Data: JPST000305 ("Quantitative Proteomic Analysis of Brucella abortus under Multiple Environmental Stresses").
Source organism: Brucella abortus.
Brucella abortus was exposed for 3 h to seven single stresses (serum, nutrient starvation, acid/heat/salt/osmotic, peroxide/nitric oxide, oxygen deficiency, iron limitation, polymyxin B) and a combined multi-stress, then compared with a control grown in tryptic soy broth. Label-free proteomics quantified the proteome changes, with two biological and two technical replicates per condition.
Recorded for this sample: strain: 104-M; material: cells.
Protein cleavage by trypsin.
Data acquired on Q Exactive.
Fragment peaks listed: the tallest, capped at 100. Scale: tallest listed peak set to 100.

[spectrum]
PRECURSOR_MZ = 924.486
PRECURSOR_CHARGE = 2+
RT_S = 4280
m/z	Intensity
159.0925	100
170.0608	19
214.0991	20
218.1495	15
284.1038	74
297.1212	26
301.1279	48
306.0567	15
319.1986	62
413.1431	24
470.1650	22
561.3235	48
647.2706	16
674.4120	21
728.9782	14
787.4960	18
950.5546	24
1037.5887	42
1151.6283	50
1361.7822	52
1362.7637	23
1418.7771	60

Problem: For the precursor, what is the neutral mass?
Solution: 1846.957 Da, where the mass equals 2 times (m/z − 1.00728).

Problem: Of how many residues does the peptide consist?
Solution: A total of 16 residues.

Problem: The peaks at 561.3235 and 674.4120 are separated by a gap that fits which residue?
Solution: Gap 113.0885: leucine or isoleucine (L/I), residue mass 113.0841.

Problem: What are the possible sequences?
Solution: WNEGPLNSYLIEITAK
Est. probability: 0.99

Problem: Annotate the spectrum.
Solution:
mz,ion
159.0925,immonium W
284.1038,b2-NH3
319.1986,y3
1418.7771,y13
1361.7822,y12
1151.6283,y10
301.1279,b2
561.3235,y5
1037.5887,y9
950.5546,y8
413.1431,b3-NH3
470.1650,b4-NH3
674.4120,y6
787.4960,y7
218.1495,y2

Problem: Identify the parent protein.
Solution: 6-phosphogluconate dehydrogenase, decarboxylating (gnd, Q579X5), residues 223 to 238.

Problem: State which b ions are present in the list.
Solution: b2.